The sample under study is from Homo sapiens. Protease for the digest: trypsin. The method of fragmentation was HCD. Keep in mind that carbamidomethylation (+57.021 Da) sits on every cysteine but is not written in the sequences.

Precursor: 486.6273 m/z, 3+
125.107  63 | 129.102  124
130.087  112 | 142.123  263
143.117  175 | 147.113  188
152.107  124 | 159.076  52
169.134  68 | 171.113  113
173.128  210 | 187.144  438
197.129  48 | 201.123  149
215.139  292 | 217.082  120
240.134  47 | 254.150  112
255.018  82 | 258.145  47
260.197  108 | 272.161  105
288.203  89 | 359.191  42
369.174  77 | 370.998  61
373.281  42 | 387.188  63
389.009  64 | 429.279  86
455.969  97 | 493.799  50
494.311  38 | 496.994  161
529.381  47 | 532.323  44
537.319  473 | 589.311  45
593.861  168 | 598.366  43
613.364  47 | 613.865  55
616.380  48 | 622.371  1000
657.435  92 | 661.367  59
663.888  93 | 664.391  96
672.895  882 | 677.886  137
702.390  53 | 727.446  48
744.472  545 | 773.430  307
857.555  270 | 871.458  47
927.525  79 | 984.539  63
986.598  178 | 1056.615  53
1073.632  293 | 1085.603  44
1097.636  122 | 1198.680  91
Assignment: LTGLSEISQRLLK
Estimated probability: 99%
Alternative assignments: none
PTMs: none; Intensity explained: 76%; Bonds covered: 12 of 12; Source protein: Dedicator of cytokinesis protein 10 (DOCK10, Q96BY6); Protein positions: 1903-1915; Observed mass: 1456.860 Da
Matched peaks: y1-H2O (129.102) | y1-NH3 (130.087) | int(GL-CO) (143.117) | y1 (147.113) | int(TG) (159.076) | int(GL) (171.113) | int(LS-CO) (173.128) | y3^2 (187.144) | b2-H2O (197.129) | int(LS) (201.123) | b2 (215.139) | int(SE) (217.082) | int(GLS-H2O) (240.134) | b3-H2O (254.150) | int(GLS) (258.145) | y2 (260.197) | b3 (272.161) | int(TGLS) (359.191) | y3 (373.281) | int(GLSE) (387.188) | y7^2 (429.279) | y8^2 (493.799) | y4 (529.381) | y9^2 (537.319) | y10^2 (593.861) | y11-H2O^2 (613.364) | y11-NH3^2 (613.865) | y11^2 (622.371) | y5 (657.435) | y12-H2O^2 (663.888) | y12-H2O^2 isotope (664.391) | y12^2 (672.895) | y6-NH3 (727.446) | y6 (744.472) | y7 (857.555) | y8 (986.598) | y9 (1073.632) | b10 (1085.603) | b11 (1198.680)